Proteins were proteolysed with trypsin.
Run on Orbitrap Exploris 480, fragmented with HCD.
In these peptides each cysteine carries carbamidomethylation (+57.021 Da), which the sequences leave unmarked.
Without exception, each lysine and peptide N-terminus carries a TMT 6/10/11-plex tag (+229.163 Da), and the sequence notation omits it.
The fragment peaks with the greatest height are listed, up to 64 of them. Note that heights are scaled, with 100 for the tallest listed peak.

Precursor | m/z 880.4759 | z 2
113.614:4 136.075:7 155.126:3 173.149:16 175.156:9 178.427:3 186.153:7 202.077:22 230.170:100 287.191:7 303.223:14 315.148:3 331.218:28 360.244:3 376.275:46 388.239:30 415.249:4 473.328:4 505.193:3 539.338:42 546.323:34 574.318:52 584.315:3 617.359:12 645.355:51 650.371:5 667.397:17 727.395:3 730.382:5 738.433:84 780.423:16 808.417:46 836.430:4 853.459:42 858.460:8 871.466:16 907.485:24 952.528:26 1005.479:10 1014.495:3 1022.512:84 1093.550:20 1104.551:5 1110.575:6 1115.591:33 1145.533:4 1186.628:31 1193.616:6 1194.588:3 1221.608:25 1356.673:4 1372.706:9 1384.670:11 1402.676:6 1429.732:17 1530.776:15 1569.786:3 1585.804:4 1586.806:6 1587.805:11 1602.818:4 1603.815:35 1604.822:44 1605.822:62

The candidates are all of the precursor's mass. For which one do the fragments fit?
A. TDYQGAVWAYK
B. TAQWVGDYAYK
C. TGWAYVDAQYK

C, sequence TGWAYVDAQYK. The b and y ion matches total 6 for A, 6 for B and 20 for C.

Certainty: 99%
Interpreted peaks: 230.17 whole tag, 738.43 y4, 1022.51 b7, 574.32 b3, 645.36 b4, 808.42 b5, 376.28 y1, 853.46 y5, 539.34 y2, 546.32 a3, 1115.59 y7, 1186.63 y8, 388.24 b2, 331.22 b1, 952.53 y6, 1221.61 b9, 907.49 b6, 1093.55 b8, 1429.73 y10, 667.40 y3, 871.47 p-H2O++, 780.42 a5, 303.22 a1, 617.36 a4, 1384.67 b10, 1372.71 y9, 136.08 immonium Y, 1193.62 a9, 650.37 y3-NH3, 1356.67 a10, 836.43 y5-NH3, 360.24 a2